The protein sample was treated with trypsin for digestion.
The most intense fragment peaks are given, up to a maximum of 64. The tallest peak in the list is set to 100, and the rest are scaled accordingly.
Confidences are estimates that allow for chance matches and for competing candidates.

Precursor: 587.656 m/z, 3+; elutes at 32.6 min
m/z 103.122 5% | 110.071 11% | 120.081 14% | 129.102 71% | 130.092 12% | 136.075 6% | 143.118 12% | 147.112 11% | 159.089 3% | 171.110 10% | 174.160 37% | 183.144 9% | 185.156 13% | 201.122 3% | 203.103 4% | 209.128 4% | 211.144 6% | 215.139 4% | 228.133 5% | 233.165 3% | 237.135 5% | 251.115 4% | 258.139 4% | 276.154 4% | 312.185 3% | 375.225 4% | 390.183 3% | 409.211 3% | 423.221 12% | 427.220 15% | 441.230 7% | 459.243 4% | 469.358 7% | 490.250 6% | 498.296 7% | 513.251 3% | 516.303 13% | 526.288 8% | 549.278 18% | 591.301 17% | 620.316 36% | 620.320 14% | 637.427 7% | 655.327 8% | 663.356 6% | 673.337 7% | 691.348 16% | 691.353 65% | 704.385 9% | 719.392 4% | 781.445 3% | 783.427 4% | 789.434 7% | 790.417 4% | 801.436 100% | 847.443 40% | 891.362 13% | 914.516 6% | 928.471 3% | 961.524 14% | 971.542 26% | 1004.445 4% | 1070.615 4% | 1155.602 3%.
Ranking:
* HVSPAGAAVGLPLTDVEK (high)
Mods: none
Formula: C78H129N21O25
Bonds covered: 14 of 17
Observed mass: 1759.946 Da
Residues whose order the peaks leave open: H1-V2, P4-G6
Peak annotations:
m/z 103.122 5% unassigned | 110.071 11% Imm-H | 120.081 14% unassigned | 129.102 71% y1-H2O | 130.092 12% unassigned | 136.075 6% unassigned | 143.118 12% unassigned | 147.112 11% y1 | 159.089 3% unassigned | 171.110 10% unassigned | 174.160 37% unassigned | 183.144 9% unassigned | 185.156 13% unassigned | 201.122 3% unassigned | 203.103 4% unassigned | 209.128 4% unassigned | 211.144 6% int(LP) | 215.139 4% int(LT) | 228.133 5% int(AVG) | 233.165 3% unassigned | 237.135 5% b2 | 251.115 4% unassigned | 258.139 4% unassigned | 276.154 4% y2 | 312.185 3% unassigned | 375.225 4% y3 | 390.183 3% unassigned | 409.211 3% unassigned | 423.221 12% unassigned | 427.220 15% int(PLTD) | 441.230 7% unassigned | 459.243 4% unassigned | 469.358 7% unassigned | 490.250 6% y4 | 498.296 7% unassigned | 513.251 3% unassigned | 516.303 13% unassigned | 526.288 8% int(PLTDV) | 549.278 18% b6 | 591.301 17% y5 | 620.316 36% b7 | 620.320 14% unassigned | 637.427 7% unassigned | 655.327 8% int(PLTDVE) | 663.356 6% a8 | 673.337 7% b8-H2O | 691.348 16% unassigned | 691.353 65% b8 | 704.385 9% y6 | 719.392 4% y15++ | 781.445 3% unassigned | 783.427 4% y7-H2O | 789.434 7% unassigned | 790.417 4% b9 | 801.436 100% y7 | 847.443 40% b10 | 891.362 13% unassigned | 914.516 6% y8 | 928.471 3% unassigned | 961.524 14% unassigned | 971.542 26% y9 | 1004.445 4% unassigned | 1070.615 4% y10 | 1155.602 3% unassigned.